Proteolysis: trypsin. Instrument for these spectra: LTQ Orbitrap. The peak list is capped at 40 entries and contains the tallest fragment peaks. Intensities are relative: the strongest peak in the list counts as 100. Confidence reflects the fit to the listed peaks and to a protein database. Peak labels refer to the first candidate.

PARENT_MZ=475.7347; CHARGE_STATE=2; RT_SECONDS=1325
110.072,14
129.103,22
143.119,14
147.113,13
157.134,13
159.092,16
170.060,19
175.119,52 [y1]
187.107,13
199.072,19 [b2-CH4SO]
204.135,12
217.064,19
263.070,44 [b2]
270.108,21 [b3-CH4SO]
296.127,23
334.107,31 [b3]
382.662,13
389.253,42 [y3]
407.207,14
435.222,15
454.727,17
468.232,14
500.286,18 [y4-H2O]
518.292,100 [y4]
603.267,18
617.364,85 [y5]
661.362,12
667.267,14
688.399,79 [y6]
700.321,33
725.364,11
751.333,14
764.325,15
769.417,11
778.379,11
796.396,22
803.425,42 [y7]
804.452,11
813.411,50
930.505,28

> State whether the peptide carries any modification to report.
Yes, this peptide carries oxidation on M1.

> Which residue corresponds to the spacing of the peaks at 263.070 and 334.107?
Gap of 71.037 observed, consistent with residue mass 71.037 for alanine (A).

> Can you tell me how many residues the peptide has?
The peptide is 8 residues long.

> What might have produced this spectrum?
M(ox)DAVETLR
How sure: confident

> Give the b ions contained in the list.
b2 and b3.

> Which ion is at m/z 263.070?
m/z 263.070: b2, the first 2 residues (MD), charge 1+.